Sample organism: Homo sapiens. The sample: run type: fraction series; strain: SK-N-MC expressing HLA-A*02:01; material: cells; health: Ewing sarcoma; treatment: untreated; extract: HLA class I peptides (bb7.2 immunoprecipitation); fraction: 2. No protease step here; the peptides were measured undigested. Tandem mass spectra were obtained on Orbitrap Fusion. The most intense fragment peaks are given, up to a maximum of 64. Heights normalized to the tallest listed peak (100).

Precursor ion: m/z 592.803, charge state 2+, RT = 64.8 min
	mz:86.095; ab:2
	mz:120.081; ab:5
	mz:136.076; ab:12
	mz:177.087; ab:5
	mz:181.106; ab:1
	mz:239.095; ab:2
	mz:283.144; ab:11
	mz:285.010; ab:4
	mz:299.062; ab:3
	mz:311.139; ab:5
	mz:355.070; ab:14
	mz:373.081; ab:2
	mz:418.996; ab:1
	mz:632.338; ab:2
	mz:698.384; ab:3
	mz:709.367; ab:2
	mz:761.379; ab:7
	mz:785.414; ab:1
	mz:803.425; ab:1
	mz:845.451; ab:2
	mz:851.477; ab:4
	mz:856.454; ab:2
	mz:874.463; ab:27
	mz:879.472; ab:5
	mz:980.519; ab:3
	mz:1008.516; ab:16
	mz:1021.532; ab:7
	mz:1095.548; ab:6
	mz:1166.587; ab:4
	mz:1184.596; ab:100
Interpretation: YFLERGLESA
Match probability: 99%
Runners-up: none
Formula: C54H81N13O17
Explained intensity: 85%
Protein's organism: Homo sapiens
Peaks accounted for: 177.087 y2, 632.338 y6, 761.379 y7, 874.463 y8, 1021.532 y9, 311.139 b2, 709.367 b5, 879.472 b7, 1008.516 b8, 1095.548 b9, 856.454 y8-H2O, 283.144 a2, 851.477 a7, 980.519 a8, 1184.596 prec, 86.095 imm(L/I), 120.081 imm(F), 136.076 imm(Y)